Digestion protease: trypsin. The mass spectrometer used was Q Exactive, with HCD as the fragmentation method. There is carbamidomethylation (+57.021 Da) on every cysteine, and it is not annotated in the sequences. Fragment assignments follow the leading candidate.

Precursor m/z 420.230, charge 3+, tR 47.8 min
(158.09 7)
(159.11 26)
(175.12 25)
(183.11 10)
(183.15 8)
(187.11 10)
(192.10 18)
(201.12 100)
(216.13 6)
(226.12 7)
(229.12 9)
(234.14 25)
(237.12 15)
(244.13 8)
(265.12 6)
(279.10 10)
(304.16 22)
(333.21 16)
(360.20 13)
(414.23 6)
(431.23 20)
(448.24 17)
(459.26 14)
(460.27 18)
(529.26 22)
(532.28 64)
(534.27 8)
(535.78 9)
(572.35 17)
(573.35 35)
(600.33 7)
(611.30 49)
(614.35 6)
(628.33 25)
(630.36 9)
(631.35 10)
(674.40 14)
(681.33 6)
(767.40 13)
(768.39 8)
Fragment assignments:
158.09,y1-NH3
175.12,y1
216.13,a2
226.12,b2-H2O
244.13,b2
360.20,y3
414.23,b4
431.23,y4
529.26,b5
532.28,y5
534.27,b11-NH3 2+
600.33,a6
611.30,b6-NH3
628.33,b6
631.35,y6
Candidate sequences:
1. KDAVDVVTANAR - 99%
Formula: C52H91N17O19
Intensity explained: 39%
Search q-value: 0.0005
Precursor neutral mass: 1257.668 Da